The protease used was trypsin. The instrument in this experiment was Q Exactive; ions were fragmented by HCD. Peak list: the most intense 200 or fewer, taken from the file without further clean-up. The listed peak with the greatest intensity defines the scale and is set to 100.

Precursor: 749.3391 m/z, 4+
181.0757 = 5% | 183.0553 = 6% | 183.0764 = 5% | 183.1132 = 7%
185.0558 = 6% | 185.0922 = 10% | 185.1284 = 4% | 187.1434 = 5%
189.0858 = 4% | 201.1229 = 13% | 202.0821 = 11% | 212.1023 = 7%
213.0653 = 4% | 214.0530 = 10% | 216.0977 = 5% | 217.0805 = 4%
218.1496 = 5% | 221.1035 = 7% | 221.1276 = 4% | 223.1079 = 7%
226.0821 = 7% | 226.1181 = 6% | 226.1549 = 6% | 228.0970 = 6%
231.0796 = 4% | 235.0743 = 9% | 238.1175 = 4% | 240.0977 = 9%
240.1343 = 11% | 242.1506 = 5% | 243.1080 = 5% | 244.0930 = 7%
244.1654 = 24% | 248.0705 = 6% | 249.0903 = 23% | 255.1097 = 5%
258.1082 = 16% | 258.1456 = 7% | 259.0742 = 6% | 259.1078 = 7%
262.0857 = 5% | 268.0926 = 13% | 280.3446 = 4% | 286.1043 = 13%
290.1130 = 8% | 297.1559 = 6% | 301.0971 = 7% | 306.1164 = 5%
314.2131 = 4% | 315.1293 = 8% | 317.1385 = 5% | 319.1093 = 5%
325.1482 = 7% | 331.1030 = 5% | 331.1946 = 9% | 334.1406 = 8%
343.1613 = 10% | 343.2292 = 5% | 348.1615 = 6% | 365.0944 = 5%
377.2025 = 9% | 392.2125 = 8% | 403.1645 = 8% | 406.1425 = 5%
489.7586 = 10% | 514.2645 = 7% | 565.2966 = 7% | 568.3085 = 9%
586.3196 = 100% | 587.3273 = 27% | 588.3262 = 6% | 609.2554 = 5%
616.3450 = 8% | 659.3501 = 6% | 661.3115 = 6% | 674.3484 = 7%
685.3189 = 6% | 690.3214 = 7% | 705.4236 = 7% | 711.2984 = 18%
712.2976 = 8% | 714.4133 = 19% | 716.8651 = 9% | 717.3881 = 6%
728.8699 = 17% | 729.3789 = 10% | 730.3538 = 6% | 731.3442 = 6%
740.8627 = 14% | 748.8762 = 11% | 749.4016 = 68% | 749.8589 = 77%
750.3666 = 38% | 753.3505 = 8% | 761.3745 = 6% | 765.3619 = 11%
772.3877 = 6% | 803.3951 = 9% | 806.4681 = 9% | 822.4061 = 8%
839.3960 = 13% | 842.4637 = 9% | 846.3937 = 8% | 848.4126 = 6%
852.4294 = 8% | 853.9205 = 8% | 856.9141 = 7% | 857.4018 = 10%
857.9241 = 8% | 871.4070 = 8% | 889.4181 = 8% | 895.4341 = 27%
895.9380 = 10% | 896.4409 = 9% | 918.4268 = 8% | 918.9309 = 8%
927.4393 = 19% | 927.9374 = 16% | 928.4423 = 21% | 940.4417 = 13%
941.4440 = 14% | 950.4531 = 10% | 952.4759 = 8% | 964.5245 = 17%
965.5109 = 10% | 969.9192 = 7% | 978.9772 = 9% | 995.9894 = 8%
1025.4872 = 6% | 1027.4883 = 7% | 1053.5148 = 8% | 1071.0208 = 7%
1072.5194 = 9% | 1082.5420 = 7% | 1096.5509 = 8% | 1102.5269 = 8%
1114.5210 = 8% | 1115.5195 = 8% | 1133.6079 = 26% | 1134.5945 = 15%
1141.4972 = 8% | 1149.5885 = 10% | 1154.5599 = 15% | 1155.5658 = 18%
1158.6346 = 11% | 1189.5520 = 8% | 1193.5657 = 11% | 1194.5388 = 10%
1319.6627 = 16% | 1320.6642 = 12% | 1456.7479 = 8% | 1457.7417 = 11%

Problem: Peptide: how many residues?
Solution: 26 residues long.

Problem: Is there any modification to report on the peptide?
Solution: Yes. On the peptide: oxidation on M3, carbamidomethylation on C5 and oxidation on M14.

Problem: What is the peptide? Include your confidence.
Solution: VTM(+15.99)TC(+57.02)SASSSISYM(+15.99)HWYQQKPGTSPK
How sure: 0.99

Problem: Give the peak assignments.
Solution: 183.11 [b2-H2O], 201.12 [b2], 226.15 [y2-H2O], 244.17 [y2], 301.10 [internal-C(+57.02)SA-H2O], 319.11 [internal-C(+57.02)SA], 331.19 [y3], 343.16 [internal-PGTS], 348.16 [b3], 568.31 [y6-H2O], 586.32 [y6], 587.33 [y6 isotope], 588.33 [y6 2nd isotope], 685.32 [y17^3], 714.41 [y7], 728.87 [y12^2], 842.46 [y8], 895.43 [y15-CH4SO^2], 895.94 [y15-CH4SO^2 isotope], 896.44 [y15-CH4SO^2 2nd isotope], 918.43 [y15-H2O^2], 918.93 [y15-H2O^2 isotope], 927.44 [y15^2], 927.94 [y15^2 isotope], 928.44 [y15^2 2nd isotope], 1027.49 [y17^2], 1071.02 [y18^2], 1114.52 [y19^2], 1133.61 [y10], 1141.50 [b11], 1193.57 [y21^2], 1319.66 [y11], 1320.66 [y11 isotope], 1456.75 [y12], 1457.74 [y12 isotope]

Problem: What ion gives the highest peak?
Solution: m/z 586.3196, ion y6, the last 6 residues (PGTSPK), charge 1+.

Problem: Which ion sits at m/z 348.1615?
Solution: At m/z 348.1615 the ion is b3, which denotes the first 3 residues (VTM), charge 1+.